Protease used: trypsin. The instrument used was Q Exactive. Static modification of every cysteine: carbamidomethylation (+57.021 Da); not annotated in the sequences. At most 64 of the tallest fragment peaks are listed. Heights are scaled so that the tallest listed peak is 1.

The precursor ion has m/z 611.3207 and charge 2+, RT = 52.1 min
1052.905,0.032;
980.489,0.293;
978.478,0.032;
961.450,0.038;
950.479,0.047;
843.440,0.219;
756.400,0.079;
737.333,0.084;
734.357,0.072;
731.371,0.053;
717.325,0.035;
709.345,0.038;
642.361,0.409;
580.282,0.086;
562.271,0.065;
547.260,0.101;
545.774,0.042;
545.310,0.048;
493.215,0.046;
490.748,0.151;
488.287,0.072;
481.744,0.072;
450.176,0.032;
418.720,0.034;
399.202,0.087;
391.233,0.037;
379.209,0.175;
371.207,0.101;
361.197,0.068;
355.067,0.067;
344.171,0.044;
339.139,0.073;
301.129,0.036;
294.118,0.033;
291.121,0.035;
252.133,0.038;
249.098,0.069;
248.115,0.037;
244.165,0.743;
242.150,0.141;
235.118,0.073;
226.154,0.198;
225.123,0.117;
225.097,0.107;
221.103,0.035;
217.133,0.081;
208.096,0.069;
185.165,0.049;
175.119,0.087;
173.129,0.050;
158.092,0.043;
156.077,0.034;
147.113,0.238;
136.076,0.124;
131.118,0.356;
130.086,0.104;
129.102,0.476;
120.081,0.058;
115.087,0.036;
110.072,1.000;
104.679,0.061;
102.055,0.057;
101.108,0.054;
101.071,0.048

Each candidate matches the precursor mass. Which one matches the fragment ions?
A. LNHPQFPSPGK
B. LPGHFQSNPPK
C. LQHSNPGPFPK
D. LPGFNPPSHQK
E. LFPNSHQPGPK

The answer is C.

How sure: very high
Labelled peaks: 147.113 y1, 244.165 y2, 391.233 y3, 488.287 y4, 545.310 y5, 642.361 y6, 756.400 y7, 843.440 y8, 980.489 y9, 490.748 y9^2, 242.150 b2, 379.209 b3, 580.282 b5, 734.357 b7, 978.478 b9, 129.102 y1-H2O, 130.086 y1-NH3, 226.154 y2-H2O, 481.744 y9-H2O^2, 545.774 y10-H2O^2, 225.123 b2-NH3, 361.197 b3-H2O, 562.271 b5-H2O, 717.325 b7-NH3, 961.450 b9-NH3, 950.479 a9, 225.097 int. HS, 252.133 int. PGP, 339.139 int. HSN, 399.202 int. PGPF, 101.071 Imm-Q, 101.108 Imm-K, 110.072 Imm-H, 120.081 Imm-F